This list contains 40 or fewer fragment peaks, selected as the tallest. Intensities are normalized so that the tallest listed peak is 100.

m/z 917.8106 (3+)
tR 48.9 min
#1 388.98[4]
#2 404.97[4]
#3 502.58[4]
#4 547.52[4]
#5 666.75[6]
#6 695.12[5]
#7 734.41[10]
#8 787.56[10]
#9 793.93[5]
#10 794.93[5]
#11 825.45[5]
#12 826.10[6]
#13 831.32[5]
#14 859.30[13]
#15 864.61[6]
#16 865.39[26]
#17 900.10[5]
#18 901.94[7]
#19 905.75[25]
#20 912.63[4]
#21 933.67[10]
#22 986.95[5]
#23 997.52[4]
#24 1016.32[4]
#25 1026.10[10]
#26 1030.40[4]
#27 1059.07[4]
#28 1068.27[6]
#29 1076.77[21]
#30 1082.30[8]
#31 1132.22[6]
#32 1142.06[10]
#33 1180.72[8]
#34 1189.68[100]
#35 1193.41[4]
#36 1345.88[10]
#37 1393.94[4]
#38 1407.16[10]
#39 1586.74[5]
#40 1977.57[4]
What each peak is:
y3+ 388.98
y9++ 547.52
y13++ 734.41
y17++ 933.67
y18++ 997.52
y19++ 1026.10
y20++ 1076.77
y22++ 1189.68
y24+++ 865.39
y7-H2O+ 825.45
y21-H2O++ 1132.22
y22-H2O++ 1180.72
y22-H2O+++ 787.56
y24-H2O+++ 859.30
Call: ASTNPETGQTIIAGMGELHLDIIVDR [probable, 90%]
PTMs: none; Chemical formula: C117H195N33O41S; Calculated mass: 2750.3909 Da; Intensity explained: 58%; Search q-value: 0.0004; Protein: Elongation factor G (fusA, A0A2T5IP98); Taxon: Trichococcus patagoniensis; Observed mass: 2750.410 Da; Residues whose order the peaks leave open: A1-S2, T3-N4, P5-E6, T10-A13, G14-E17, L18-I23, V24-R26

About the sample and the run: Biological source: Trichococcus patagoniensis. The study examines cold adaptation in the psychrotolerant bacterium Trichococcus patagoniensis, which grows best at 30 °C but can grow below 0 °C and produces exopolysaccharide in the cold. Proteomes of cells grown at 0 °C and 30 °C were compared in quadruplicate cultures. Each sample was split into 4 gel slices, and the exopolysaccharide was characterised. Experimental condition: strain: DSM 18806T; material: cells; treatment: growth at 30 °C; extract: French press lysate, in-gel tryptic digest; fraction: gel slice a. The protein sample was treated with trypsin for digestion. Fragmentation by CID; spectra measured on LTQ Orbitrap. Fragment masses are of low resolution, good to about 0.5 m/z.